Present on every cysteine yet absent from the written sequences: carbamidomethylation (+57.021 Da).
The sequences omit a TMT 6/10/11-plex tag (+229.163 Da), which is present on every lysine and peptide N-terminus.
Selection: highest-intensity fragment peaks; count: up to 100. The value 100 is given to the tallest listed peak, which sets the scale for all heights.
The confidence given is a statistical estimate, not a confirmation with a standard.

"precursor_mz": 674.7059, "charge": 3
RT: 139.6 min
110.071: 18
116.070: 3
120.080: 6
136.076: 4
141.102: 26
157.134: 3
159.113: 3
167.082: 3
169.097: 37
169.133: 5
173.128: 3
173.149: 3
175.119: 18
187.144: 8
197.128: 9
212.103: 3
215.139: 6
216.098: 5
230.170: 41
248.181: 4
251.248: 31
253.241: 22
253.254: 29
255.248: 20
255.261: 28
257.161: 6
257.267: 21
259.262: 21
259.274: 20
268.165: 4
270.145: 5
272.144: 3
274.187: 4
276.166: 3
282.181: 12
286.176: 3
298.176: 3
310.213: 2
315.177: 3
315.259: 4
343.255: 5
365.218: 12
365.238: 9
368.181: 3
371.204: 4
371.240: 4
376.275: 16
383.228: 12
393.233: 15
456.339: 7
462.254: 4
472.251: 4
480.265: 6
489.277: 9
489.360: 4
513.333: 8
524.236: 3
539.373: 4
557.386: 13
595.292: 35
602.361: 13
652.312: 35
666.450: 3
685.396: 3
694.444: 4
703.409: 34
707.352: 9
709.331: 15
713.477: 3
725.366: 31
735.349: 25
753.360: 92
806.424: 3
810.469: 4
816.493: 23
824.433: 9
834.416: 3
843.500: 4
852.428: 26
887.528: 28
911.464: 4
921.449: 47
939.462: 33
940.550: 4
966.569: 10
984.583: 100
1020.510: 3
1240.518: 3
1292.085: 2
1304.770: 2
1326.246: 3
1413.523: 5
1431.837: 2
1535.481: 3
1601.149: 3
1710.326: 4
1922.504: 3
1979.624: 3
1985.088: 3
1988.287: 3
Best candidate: YSDGTVSVPALTITNVR
Conf.: very strong
Chemical formula: C86[13C]4H149N22[15N]O29; Monoisotopic mass: 2021.0996 Da; Share of listed intensity explained: 65%; Cleavages seen: 15 of 16; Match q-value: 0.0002; Protein match: Obscurin-RhoGEF (MGAL_10B050380, A0A8B6D3Z8); Position in protein: 2188-2204; Organism: Mytilus galloprovincialis; Residues whose order the peaks leave open: T14-N15
What each peak is: 175.119 [y1], 274.187 [y2], 489.277 [y4], 602.361 [y5], 703.409 [y6], 816.493 [y7], 887.528 [y8], 984.583 [y9], 393.233 [b1], 480.265 [b2], 595.292 [b3], 652.312 [b4], 753.360 [b5], 852.428 [b6], 939.462 [b7], 257.161 [y2-NH3], 371.204 [y3-NH3], 472.251 [y4-NH3], 685.396 [y6-H2O], 966.569 [y9-H2O], 462.254 [b2-H2O], 735.349 [b5-H2O], 834.416 [b6-H2O], 921.449 [b7-H2O], 1020.510 [b8-H2O], 365.238 [a1], 725.366 [a5], 824.433 [a6], 911.464 [a7], 141.102 [internal PA-CO], 169.097 [internal PA], 169.133 [internal VP-CO], 187.144 [internal LT-CO], 197.128 [internal VP], 215.139 [internal LT], 216.098 [internal TN], 268.165 [internal VPA], 282.181 [internal PAL], 286.176 [internal VSV], 383.228 [internal VSVP], 136.076 [immonium Y], 230.170 [tag ion]

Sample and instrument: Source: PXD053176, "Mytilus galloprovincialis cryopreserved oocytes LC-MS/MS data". The sample material stems from Mytilus galloprovincialis. Recorded for this sample: material: oocytes; multiplexed conditions: seawater control, DMSO 1.5 M, ethylene glycol 1.5 M, each cryoprotectant with flash freezing or monitored slow freezing; fraction: 5. Enzyme: trypsin. The mass spectrometer used for acquisition was LTQ Orbitrap Elite.